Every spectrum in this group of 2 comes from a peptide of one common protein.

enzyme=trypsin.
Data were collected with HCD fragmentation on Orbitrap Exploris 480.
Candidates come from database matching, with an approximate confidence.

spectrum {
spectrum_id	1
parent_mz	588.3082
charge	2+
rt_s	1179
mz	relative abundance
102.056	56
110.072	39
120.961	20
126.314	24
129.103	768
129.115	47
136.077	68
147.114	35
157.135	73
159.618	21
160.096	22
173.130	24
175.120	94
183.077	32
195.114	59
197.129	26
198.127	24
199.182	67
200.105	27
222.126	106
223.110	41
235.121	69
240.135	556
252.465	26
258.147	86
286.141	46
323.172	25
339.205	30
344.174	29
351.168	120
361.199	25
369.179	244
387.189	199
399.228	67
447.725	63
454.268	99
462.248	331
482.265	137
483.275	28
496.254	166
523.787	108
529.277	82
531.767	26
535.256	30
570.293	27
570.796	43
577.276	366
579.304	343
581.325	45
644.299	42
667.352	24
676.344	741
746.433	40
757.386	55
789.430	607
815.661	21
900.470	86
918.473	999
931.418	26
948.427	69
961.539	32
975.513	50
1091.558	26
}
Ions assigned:
m/z 102.06: a1+
m/z 129.12: R immonium
m/z 175.12: y1+
m/z 240.14: b2-H2O+
m/z 258.15: b2+
m/z 344.17: y2-NH3+
m/z 361.20: y2+
m/z 369.18: b3-H2O+
m/z 387.19: b3+
m/z 462.25: y3+
m/z 482.27: b4-H2O+
m/z 523.79: y8++
m/z 577.28: y4+
m/z 579.30: precursor-H2O++
m/z 676.34: y5+
m/z 789.43: y6+
m/z 900.47: y7-H2O+
m/z 918.47: y7+
Interpretation: EKEIVDTWR (confidence 99%)

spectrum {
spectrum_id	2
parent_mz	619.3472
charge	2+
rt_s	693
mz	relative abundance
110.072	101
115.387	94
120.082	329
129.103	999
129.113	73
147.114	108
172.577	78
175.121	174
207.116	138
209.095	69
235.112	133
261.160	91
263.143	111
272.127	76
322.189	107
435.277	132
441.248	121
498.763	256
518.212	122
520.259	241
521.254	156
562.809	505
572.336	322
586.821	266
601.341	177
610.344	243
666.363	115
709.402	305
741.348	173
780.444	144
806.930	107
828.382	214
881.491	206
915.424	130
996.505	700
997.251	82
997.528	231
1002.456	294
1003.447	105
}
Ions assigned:
m/z 110.07: H immonium
m/z 120.08: F immonium
m/z 175.12: y1+
m/z 322.19: y2+
m/z 435.28: y3+
m/z 441.25: y7++
m/z 498.76: y8++
m/z 562.81: y9++
m/z 572.34: y4+
m/z 610.34: precursor-H2O++
m/z 666.36: b6+
m/z 709.40: y5+
m/z 780.44: y6+
m/z 881.49: y7+
m/z 996.51: y8+
Interpretation: LKDTAHHLFR (confidence 99%)

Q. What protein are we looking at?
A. Uncharacterized protein (C3Y92_19740, A0A4P6I5J0, Solidesulfovibrio carbinolicus).

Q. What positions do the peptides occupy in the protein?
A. LKDTAHHLFR (62-71), EKEIVDTWR (243-251).

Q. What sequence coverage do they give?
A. 19/256 residues (7%).